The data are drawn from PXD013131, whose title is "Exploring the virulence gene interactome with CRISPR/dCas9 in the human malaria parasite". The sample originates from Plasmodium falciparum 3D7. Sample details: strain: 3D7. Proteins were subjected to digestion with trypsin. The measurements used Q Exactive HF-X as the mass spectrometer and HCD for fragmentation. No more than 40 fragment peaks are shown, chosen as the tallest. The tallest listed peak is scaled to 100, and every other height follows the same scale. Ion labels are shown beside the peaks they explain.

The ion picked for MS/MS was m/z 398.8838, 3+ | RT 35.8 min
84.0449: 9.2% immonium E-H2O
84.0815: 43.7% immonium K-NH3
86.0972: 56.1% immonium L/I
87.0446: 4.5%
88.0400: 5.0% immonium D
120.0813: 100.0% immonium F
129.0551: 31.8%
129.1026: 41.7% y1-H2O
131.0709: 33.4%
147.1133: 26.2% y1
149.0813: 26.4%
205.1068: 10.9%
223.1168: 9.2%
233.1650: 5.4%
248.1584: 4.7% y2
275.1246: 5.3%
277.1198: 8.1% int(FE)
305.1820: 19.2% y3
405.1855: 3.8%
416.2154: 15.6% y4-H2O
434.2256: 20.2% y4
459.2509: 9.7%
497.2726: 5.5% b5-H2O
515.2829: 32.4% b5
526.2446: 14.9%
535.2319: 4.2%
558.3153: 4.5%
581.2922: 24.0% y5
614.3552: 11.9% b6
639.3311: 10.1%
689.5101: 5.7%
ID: KAISDVFEGTK (very strong, 99%)
Modified residues: none
Formula: C53H87N13O18
From protein: 60S ribosomal protein L1, putative (PF3D7_1441200, Q8IL58)
Observed mass: 1193.630 Da
Stretches of unproven order: K1-D5